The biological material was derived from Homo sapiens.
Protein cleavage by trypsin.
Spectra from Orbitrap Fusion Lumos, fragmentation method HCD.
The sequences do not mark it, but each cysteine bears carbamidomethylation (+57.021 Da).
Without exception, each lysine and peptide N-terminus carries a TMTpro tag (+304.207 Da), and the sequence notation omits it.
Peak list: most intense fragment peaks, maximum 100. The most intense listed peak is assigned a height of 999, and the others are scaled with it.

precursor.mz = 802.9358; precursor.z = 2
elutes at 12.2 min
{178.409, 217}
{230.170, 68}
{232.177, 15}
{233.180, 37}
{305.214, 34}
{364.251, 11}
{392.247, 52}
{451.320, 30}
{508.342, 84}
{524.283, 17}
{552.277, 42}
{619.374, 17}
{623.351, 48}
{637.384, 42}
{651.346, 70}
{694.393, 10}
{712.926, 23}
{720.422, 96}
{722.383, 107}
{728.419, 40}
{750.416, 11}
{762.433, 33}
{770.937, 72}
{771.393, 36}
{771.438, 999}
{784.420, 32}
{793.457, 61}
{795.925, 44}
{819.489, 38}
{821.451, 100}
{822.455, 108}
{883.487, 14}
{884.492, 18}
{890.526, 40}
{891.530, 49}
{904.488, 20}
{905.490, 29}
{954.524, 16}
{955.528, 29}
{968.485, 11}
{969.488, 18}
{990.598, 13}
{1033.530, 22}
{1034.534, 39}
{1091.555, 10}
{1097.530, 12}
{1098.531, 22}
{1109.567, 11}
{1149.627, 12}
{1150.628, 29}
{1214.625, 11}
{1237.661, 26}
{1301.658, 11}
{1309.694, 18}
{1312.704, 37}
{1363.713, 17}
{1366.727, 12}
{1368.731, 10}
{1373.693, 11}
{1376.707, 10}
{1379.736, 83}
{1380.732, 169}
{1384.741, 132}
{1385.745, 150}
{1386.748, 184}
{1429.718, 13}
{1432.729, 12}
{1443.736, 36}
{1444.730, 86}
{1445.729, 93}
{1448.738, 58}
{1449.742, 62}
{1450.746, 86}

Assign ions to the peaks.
{"y1 +K": 451.320, "y2 +G": 508.342, "y3 +E": 637.384, "y4 +M(ox)": 784.420, "y5 +V": 883.487, "y6 +A": 954.524, "b1 +S": 392.247, "b2 +C": 552.277, "b3 +V": 651.346, "b4 +A": 722.383, "b5 +V": 821.451, "b6 +M(ox)": 968.485, "b7 +E": 1097.530, "y3-H2O": 619.374, "y4-CH4SO": 720.422, "y5-CH4SO": 819.489, "y6-CH4SO": 890.526, "y8-CH4SO": 1149.627, "b6-CH4SO": 904.488, "b7-CH4SO": 1033.530, "a1": 364.251, "a2": 524.283, "a3": 623.351, "a4": 694.393, "a5": 793.457, "prec-CH4SO²⁺": 770.937, "tag ion": 305.214}

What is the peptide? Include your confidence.
SCVAVM(ox)EGK
ID confidence: confident, 99%
Runners-up: none in contention